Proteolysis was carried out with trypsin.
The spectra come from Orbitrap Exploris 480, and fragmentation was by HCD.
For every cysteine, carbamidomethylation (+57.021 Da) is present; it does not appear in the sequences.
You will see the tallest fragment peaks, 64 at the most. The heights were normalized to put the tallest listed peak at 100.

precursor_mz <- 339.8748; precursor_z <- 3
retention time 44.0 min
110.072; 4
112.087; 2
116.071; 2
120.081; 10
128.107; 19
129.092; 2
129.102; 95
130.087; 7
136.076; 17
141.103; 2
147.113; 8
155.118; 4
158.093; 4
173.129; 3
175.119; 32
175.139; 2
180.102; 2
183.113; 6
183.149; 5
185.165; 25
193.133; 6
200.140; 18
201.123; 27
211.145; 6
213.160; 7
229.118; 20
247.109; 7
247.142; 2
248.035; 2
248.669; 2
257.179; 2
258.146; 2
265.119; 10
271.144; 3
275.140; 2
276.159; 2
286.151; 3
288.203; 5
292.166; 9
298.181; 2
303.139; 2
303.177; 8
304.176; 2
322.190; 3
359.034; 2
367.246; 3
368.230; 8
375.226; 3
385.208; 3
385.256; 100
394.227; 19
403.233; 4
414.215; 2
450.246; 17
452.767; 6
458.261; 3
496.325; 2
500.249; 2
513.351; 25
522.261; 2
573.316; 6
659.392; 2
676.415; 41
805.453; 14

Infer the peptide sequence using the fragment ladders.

The uncharged mass of the precursor at m/z 339.8748 (3+) is 1016.603 Da.

Reading from the C-terminal end, the y series starts at water plus a proton (19.018):
y1 175.119: +156.101 = R
y2 288.203: +113.084 = L/I
y3 385.256: +97.053 = P
y4 513.351: +128.095 = K
y5 676.415: +163.064 = Y
y6 805.453: +129.038 = E
Remaining mass between the last y ion and MH+: 212.16 = a gap, perhaps L/I + V

That gives [gap 212.16]EYKPLR; these steps do not settle the rest. L stands for leucine or isoleucine, which have the same mass.

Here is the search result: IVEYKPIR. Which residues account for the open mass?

IV accounts for the 212.16 gap (calc. 212.152).
The peptide's calculated mass is 1016.602 Da.

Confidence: near certain
Assigned peaks:
mz,ion
175.119,y1
288.203,y2
385.256,y3
193.133,y3 2+
513.351,y4
257.179,y4 2+
676.415,y5
805.453,y6
403.233,y6 2+
452.767,y7 2+
213.160,b2
158.093,y1-NH3
367.246,y3-H2O
368.230,y3-NH3
496.325,y4-NH3
248.669,y4-NH3 2+
659.392,y5-NH3
394.227,y6-H2O 2+
185.165,a2
183.149,int(PI-CO)
201.123,int(VE-CO)
211.145,int(PI)
229.118,int(VE)
292.166,int(YK)
112.087,imm R-NH3
136.076,imm Y